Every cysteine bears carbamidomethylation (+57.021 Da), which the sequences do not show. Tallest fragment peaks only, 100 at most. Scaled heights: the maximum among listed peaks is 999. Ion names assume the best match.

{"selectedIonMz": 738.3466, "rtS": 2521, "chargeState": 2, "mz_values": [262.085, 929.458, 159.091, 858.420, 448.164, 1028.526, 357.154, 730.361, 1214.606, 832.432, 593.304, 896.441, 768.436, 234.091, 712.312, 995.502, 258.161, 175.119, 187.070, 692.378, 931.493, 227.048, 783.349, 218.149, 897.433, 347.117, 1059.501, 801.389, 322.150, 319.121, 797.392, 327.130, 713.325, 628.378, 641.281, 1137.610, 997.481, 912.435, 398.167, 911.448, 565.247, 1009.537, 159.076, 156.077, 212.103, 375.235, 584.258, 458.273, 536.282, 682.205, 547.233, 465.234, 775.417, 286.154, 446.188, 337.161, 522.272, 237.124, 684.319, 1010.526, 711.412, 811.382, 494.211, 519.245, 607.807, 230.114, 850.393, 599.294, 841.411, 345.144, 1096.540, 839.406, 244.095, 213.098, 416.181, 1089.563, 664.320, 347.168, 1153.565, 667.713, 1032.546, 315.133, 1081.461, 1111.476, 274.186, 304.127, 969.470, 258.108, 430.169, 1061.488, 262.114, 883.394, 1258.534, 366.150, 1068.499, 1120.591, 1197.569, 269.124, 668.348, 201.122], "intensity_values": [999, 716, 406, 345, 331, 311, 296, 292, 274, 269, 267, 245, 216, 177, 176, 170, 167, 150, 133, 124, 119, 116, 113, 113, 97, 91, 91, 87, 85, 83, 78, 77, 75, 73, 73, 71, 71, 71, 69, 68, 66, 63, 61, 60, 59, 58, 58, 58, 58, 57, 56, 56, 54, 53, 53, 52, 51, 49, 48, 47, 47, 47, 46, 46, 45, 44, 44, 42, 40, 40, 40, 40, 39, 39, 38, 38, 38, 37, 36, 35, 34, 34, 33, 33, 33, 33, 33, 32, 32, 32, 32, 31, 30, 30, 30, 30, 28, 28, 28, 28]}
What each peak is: 218.15 = y2+, 536.28 = y5+, 593.30 = y6+, 730.36 = y7+, 858.42 = y9+, 929.46 = y10+, 465.23 = y10++, 1028.53 = y11+, 1214.61 = y12+, 607.81 = y12++, 262.09 = b2+, 448.16 = b3+, 547.23 = b4+, 883.39 = b8+, 1111.48 = b11+, 1258.53 = b12+, 201.12 = y2-NH3+, 912.44 = y10-NH3+, 1197.57 = y12-NH3+, 599.29 = y12-NH3++, 234.09 = a2+, 258.16 = int(WV-CO), 286.15 = int(WV), 319.12 = int(CW-CO), 337.16 = int(AGAH), 347.12 = int(CW), 366.15 = int(HGGN), 446.19 = int(CWV), 159.09 = W immonium
Top hit: TCWVAGAHGGNFAK (confident)
Chemical formula: C65H94N20O18S
Calculated mass: 1474.6776 Da
Explained intensity: 51%
Backbone bonds with an ion: 9 of 13
Neutral mass: 1474.679 Da
Order not shown by the fragments: T1-C2, G6-A7, G10-N11, A13-K14

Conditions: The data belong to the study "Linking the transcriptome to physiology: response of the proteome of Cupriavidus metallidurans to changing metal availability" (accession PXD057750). In terms of species, the sample is from Cupriavidus metallidurans CH34. Cupriavidus metallidurans CH34 and its plasmid-free derivative AE104 were challenged with a toxic metal mix or starved of metals with EDTA and compared with untreated controls. Label-free bottom-up proteomics measured the proteome changes after 3 hours (1.5 cell duplications), in soluble and membrane fractions. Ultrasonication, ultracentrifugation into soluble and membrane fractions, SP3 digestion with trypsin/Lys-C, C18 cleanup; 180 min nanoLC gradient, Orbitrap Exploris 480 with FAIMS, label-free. Proteins were digested with trypsin. Which instrument and fragmentation? Orbitrap Exploris 480 and HCD.